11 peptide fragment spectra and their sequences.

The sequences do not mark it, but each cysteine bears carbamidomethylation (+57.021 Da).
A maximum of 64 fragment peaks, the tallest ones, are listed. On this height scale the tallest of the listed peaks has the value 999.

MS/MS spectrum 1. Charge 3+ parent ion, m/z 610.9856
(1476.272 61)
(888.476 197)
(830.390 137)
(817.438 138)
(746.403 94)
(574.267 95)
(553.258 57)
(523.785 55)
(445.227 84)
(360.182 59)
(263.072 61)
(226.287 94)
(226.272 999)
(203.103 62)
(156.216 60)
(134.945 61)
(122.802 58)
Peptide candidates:
#1 TTELEQQIAAAQEAVTK | strong
Precursor mass error: -1.1 ppm
Fragment assignments:
* 203.103 = b2
* 445.227 = b4
* 574.267 = b5
* 746.403 = y7
* 817.438 = y8
* 830.390 = b7
* 888.476 = y9

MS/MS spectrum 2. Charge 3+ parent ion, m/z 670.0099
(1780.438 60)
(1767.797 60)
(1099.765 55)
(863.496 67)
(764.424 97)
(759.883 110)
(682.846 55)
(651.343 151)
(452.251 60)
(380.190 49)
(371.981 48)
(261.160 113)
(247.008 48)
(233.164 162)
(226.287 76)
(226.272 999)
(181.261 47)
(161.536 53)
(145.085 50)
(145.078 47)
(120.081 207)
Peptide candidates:
#1 LFASAPGPQEM(+15.99)VLAQSFAK | strong
Precursor mass error: -2.8 ppm
Fragment assignments:
* 120.081 = immonium F
* 233.164 = a2
* 261.160 = b2
* 380.190 = internal PGPQ
* 452.251 = y4
* 651.343 = y6
* 682.846 = y12(2+)
* 759.883 = y14(2+)
* 764.424 = y7
* 863.496 = y8

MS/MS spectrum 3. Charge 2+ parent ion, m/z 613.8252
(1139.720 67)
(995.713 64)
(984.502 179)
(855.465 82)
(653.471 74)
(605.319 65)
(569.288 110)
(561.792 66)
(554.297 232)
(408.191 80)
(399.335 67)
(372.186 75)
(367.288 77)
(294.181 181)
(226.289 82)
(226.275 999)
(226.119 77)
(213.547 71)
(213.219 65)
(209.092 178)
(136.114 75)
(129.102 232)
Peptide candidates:
#1 NKETSLPYFK | strong
Precursor mass error: +1.3 ppm
Fragment assignments:
* 129.102 = y1-18
* 226.119 = b2-17
* 294.181 = y2
* 372.186 = b3
* 408.191 = internal PYF
* 554.297 = y4
* 855.465 = y7
* 984.502 = y8

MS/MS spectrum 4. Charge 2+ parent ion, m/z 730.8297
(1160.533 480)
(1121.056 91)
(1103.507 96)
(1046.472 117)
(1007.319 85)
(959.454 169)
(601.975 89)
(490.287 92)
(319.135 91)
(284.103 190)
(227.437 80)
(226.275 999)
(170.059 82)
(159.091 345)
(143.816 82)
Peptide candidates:
#1 WNGGSGGGSRPSDGGL | strong
Precursor mass error: +0.6 ppm
Fragment assignments:
* 159.091 = immonium W
* 284.103 = b2-17
* 959.454 = y11
* 1046.472 = y12
* 1103.507 = y13
* 1160.533 = y14

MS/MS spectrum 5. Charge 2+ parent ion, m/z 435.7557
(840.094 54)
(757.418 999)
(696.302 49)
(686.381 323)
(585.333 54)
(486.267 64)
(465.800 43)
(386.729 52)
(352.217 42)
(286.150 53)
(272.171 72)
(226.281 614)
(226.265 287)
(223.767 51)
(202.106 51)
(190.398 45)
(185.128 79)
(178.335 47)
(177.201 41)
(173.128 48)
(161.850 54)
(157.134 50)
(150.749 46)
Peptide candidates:
#1 IATEALPR | very strong
Precursor mass error: -0.3 ppm
Fragment assignments:
* 157.134 = a2
* 185.128 = b2
* 272.171 = y2
* 585.333 = y5
* 686.381 = y6
* 757.418 = y7

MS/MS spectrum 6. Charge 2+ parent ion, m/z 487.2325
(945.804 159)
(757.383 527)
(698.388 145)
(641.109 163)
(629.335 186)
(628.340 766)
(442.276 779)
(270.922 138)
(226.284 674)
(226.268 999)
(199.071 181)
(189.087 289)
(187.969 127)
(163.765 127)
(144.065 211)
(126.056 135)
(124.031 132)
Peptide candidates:
#1 DTEGEPLGR | strong
Precursor mass error: -0.8 ppm
Fragment assignments:
* 189.087 = a2
* 199.071 = b2-18
* 442.276 = y4
* 628.340 = y6
* 757.383 = y7

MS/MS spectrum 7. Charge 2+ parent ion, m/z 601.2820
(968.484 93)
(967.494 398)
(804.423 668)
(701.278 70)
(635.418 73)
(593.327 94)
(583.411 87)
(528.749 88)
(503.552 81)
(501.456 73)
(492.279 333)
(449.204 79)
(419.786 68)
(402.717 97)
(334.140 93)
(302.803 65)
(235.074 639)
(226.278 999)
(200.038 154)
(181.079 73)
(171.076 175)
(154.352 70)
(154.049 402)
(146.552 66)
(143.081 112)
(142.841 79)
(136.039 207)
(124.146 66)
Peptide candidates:
#1 SM(+15.99)YPNTPTFK | strong
Precursor mass error: +0.8 ppm
Fragment assignments:
* 171.076 = b2-64
* 235.074 = b2
* 334.140 = b3-64
* 402.717 = y7(2+)
* 492.279 = y4
* 593.327 = y5
* 804.423 = y7
* 967.494 = y8

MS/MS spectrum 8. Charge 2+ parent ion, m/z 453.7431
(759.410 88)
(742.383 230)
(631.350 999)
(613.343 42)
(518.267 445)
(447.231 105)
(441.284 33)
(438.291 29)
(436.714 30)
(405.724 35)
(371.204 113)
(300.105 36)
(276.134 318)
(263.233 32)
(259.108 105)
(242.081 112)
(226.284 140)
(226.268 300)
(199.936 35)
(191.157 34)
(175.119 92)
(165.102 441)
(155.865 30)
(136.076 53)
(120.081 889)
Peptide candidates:
#1 FQLASNAR | very strong
Precursor mass error: -0.3 ppm
Fragment assignments:
* 120.081 = immonium F
* 175.119 = y1
* 259.108 = b2-17
* 276.134 = b2
* 371.204 = b3-18
* 447.231 = y4
* 518.267 = y5
* 613.343 = y6-18
* 631.350 = y6
* 742.383 = y7-17
* 759.410 = y7

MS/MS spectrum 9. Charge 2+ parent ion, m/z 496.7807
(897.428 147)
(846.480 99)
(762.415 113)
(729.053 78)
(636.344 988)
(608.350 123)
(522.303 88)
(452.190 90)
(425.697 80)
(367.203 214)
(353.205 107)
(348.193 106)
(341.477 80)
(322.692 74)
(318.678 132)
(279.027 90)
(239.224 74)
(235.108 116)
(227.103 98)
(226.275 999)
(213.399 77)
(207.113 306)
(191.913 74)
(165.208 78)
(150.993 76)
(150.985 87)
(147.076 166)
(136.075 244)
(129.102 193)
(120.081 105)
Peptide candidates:
#1 VTIHANPIAG | strong
Precursor mass error: +1.8 ppm
Fragment assignments:
* 147.076 = y2
* 318.678 = b6(2+)
* 367.203 = b7(2+)
* 522.303 = b5
* 608.350 = a6
* 636.344 = b6
* 846.480 = b8

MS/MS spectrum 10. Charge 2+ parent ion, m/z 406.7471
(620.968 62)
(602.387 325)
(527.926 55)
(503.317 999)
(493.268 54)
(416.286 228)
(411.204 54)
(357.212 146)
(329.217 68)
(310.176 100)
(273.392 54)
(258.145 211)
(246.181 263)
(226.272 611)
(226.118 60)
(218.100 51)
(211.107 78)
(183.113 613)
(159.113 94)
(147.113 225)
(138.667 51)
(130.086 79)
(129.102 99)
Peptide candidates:
#1 (-17.03)-QVVSGLVK | very strong
Precursor mass error: -0.9 ppm
Fragment assignments:
* 129.102 = y1-18
* 130.086 = y1-17
* 147.113 = y1
* 183.113 = a2
* 211.107 = b2
* 246.181 = y2
* 258.145 = internal SGL
* 310.176 = b3
* 357.212 = internal VSGL
* 416.286 = y4
* 503.317 = y5
* 602.387 = y6

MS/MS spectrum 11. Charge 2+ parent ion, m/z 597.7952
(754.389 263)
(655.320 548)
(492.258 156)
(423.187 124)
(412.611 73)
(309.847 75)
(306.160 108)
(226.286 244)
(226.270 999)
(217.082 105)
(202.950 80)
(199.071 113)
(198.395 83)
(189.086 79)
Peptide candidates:
#1 (-17.03)-QLSEVYSVMR | strong
Precursor mass error: +0.7 ppm
Fragment assignments:
* 306.160 = y2
* 423.187 = b4-18
* 492.258 = y4
* 655.320 = y5
* 754.389 = y6

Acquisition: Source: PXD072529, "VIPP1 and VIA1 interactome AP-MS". Organisms in this study: Synechocystis sp. PCC 6803 and Chlamydomonas reinhardtii. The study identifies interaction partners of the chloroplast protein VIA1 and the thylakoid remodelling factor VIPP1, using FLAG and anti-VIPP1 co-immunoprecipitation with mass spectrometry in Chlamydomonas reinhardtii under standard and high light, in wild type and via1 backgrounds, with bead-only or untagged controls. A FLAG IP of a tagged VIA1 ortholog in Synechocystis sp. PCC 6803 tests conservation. The sample: extract: co-immunoprecipitation eluate, in-gel trypsin digest. The proteins underwent trypsin digestion. MS2 fragmentation method: HCD.